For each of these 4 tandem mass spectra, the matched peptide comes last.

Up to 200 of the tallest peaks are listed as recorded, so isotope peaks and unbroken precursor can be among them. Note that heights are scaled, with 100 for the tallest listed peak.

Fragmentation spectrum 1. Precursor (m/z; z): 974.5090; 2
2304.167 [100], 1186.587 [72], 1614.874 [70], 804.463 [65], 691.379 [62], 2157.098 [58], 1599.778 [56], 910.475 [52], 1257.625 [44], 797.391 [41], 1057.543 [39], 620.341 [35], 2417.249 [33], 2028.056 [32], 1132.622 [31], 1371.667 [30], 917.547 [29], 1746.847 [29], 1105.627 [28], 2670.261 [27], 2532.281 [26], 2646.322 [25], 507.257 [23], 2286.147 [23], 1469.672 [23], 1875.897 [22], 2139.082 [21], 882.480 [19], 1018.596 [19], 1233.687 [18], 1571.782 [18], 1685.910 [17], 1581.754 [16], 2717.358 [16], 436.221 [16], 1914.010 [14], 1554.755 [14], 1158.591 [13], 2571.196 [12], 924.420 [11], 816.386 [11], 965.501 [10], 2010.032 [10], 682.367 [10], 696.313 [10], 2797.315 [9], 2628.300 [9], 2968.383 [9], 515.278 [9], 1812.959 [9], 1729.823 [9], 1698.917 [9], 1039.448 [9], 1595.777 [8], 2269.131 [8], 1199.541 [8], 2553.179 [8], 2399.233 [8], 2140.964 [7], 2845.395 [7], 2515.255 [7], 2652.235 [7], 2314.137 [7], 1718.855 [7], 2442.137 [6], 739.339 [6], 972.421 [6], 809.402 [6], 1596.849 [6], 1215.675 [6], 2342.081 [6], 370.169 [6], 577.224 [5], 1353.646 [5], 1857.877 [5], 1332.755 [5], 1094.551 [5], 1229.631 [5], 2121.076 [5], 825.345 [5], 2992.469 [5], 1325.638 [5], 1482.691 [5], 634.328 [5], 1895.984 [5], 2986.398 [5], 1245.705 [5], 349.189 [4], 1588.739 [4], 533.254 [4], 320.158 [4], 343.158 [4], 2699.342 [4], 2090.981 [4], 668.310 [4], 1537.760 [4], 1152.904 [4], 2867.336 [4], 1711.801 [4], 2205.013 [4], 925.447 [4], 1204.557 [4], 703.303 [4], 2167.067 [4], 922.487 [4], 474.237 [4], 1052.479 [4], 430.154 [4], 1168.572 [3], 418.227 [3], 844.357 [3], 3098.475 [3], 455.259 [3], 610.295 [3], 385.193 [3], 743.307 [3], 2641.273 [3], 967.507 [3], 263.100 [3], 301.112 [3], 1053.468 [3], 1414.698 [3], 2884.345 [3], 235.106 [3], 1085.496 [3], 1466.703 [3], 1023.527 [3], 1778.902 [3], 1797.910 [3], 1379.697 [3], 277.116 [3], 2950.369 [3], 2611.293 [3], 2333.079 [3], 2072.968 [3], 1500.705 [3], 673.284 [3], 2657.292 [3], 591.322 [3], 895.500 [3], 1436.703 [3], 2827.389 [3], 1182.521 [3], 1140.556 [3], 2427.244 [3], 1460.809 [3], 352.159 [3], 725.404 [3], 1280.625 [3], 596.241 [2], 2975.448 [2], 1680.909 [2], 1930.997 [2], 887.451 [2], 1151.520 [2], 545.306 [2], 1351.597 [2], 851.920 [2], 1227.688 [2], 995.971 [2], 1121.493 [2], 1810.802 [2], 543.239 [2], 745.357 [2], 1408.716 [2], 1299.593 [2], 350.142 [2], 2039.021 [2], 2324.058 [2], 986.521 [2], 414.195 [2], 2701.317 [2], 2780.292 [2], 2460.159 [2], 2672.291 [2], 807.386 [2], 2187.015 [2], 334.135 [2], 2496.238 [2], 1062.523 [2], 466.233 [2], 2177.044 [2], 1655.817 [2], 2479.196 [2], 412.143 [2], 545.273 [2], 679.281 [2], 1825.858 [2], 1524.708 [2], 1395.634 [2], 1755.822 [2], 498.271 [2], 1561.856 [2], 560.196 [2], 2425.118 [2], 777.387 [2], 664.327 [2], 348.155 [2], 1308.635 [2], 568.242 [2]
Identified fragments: 235.106 -> a2; 263.100 -> b2; 334.135 -> b3; 418.227 -> y4; 533.254 -> y5; 696.313 -> y6; 703.303 -> b7; 809.402 -> y7; 816.386 -> b8; 922.487 -> y8; 965.501 -> precursor-H2O++; 1132.622 -> y10; 1227.688 -> y11-H2O; 1245.705 -> y11; 1596.849 -> y15-H2O; 1614.874 -> y15; 1685.910 -> y16
Best hit: DFAPGSQLPILLYDGDVK [0.90]
Cleavages seen: 9 of 17; Source protein: Chloride intracellular channel protein 3 (Clic3, Q9D7P7); Taxon: Mus musculus

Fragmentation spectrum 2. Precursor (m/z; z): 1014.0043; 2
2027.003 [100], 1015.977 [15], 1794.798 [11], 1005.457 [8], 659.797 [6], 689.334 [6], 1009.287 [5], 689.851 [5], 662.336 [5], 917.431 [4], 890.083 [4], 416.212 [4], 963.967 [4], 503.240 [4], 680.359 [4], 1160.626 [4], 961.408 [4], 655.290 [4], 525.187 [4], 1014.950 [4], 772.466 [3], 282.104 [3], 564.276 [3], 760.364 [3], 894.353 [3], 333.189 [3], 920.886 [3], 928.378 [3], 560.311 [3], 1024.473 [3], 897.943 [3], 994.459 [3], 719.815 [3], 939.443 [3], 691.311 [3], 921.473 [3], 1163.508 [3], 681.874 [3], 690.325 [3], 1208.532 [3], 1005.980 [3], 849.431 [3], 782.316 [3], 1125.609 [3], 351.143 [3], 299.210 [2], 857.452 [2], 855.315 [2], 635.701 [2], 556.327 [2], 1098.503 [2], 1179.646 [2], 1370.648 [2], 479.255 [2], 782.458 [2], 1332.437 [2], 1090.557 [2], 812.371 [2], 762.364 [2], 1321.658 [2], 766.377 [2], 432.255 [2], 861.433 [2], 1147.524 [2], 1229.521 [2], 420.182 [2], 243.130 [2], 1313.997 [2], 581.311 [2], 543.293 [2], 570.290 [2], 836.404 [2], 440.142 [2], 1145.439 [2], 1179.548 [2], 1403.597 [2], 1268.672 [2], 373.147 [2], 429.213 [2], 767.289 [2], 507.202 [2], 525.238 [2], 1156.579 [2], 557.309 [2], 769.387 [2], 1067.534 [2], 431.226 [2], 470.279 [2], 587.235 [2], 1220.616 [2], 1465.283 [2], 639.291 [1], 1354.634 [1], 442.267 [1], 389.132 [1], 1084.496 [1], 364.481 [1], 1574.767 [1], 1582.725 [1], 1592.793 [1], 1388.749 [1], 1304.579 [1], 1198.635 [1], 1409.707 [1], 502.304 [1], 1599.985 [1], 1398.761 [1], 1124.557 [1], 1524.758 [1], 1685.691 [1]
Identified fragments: 416.212 -> y4; 503.240 -> y5; 689.334 -> y6; 760.364 -> y7; 1067.534 -> b9; 1220.616 -> y11; 1321.658 -> b12-NH3; 1524.758 -> b13; 1574.767 -> y14-NH3; 2027.003 -> precursor
Best hit: LQGHQDQIFSLAWSPDGK [0.90]
Cleavages seen: 6 of 17; Source protein: Coronin-7 (Coro7, Q9D2V7); Taxon: Mus musculus

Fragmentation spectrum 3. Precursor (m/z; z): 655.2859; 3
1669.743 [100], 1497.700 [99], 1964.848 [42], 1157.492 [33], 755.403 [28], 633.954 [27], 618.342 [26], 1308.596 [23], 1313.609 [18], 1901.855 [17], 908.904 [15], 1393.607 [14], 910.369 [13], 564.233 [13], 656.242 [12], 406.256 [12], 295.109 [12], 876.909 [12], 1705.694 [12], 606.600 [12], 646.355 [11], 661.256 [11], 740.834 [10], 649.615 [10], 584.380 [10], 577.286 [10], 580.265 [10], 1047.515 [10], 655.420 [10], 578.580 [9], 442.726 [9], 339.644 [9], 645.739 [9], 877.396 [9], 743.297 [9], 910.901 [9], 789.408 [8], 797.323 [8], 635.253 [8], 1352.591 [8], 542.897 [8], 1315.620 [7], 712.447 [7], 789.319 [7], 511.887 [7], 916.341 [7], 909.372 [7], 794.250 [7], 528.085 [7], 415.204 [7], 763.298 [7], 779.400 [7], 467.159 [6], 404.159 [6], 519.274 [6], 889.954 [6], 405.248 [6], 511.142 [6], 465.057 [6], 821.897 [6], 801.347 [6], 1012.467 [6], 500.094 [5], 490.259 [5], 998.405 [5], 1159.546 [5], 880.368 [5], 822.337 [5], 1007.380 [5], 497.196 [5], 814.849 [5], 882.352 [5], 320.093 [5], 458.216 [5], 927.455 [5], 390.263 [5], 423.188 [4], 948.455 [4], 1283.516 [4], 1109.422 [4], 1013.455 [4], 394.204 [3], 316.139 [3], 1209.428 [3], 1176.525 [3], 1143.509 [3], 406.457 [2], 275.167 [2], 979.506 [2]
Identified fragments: 275.167 -> y2; 295.109 -> b2; 320.093 -> internal-M[Oxidation]GD; 442.726 -> y7++; 467.159 -> b4; 497.196 -> internal-EHTE; 580.265 -> y9-NH3++; 618.342 -> y5; 633.954 -> precursor-CH4SO+++; 649.615 -> precursor-NH3+++; 740.834 -> y12-NH3++; 743.297 -> internal-PSHEYE; 755.403 -> y6; 908.904 -> y15++; 909.372 -> b15++; 1047.515 -> y8; 1159.546 -> y9-NH3; 1209.428 -> b10; 1313.609 -> y10; 1497.700 -> y12; 1669.743 -> y14
Best hit: FM[Oxidation]GDPSHEYEHTELQK [0.99]
Cleavages seen: 10 of 15; Source protein: Radial spoke head protein 9 homolog (Rsph9, Q9D9V4); Taxon: Mus musculus

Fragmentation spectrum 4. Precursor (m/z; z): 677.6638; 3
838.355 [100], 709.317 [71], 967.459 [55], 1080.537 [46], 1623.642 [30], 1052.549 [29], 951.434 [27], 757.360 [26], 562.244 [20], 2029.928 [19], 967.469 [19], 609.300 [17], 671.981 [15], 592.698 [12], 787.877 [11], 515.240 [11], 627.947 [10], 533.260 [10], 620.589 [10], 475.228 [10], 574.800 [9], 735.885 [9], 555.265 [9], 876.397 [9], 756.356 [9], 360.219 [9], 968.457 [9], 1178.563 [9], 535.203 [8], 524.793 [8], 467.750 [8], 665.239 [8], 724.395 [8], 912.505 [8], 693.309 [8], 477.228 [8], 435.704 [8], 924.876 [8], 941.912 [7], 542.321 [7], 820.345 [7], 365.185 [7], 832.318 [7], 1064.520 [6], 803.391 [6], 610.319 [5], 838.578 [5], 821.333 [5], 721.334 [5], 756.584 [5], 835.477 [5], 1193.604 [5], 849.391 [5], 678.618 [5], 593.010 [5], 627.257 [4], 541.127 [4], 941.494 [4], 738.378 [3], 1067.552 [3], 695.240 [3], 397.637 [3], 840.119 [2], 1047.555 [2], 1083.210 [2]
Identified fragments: 475.228 -> b8-H2O++; 535.203 -> internal-EFEE; 562.244 -> y4; 609.300 -> b5; 671.981 -> precursor-NH3+++; 709.317 -> y5; 756.356 -> b6; 820.345 -> y6-H2O; 821.333 -> y6-NH3; 838.355 -> y6; 951.434 -> y7; 967.459 -> b8; 968.457 -> b8 isotope; 1052.549 -> a9; 1064.520 -> y8; 1080.537 -> b9; 1178.563 -> y9
Best hit: TLEHQFPNLLEFEEER [0.99]
Cleavages seen: 8 of 15; Source protein: Selenoprotein V (Selenov, A0ACD6B597); Taxon: Mus musculus

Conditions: Organism(s): Mus musculus. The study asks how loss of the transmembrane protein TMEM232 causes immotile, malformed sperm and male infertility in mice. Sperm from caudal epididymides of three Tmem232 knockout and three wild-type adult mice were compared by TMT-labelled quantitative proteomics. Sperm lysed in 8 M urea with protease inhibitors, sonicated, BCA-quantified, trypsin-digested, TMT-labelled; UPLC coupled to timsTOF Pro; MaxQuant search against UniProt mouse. The protease here was trypsin. Instrument = timsTOF Pro. Where isotope peaks gave a fragment's charge, it was converted to its singly charged m/z.